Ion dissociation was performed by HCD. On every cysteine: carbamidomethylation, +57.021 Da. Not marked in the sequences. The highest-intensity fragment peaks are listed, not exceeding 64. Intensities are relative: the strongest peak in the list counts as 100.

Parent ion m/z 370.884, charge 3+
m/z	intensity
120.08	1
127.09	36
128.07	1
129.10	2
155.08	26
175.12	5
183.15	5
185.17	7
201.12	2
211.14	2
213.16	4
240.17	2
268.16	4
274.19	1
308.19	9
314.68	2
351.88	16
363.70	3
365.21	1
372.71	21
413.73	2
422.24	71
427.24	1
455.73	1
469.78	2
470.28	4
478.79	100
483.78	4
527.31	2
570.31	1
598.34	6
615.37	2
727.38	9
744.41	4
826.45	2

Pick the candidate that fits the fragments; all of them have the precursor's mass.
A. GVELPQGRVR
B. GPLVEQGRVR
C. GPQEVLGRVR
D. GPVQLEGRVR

Answer: B
Per candidate, the matched b and y ions number 5 for A, 11 for B, 5 for C and 5 for D.

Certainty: 99%
Peak annotations:
y8++: 478.79
y7++: 422.24
a2: 127.09
b2: 155.08
y6++: 372.71
y9+++: 351.88
y5++: 308.19
y6-NH3: 727.38
internal LV-CO: 185.17
y5-NH3: 598.34
y1: 175.12
internal PL-CO: 183.15
y6: 744.41
y4-NH3: 470.28
b3: 268.16
internal LV: 213.16
y6-H2O++: 363.70
y9++: 527.31
internal PL: 211.14
y7-NH3++: 413.73
y8-H2O++: 469.78
a3: 240.17
y7-NH3: 826.45
y5: 615.37
prec-NH3+++: 365.21
y2: 274.19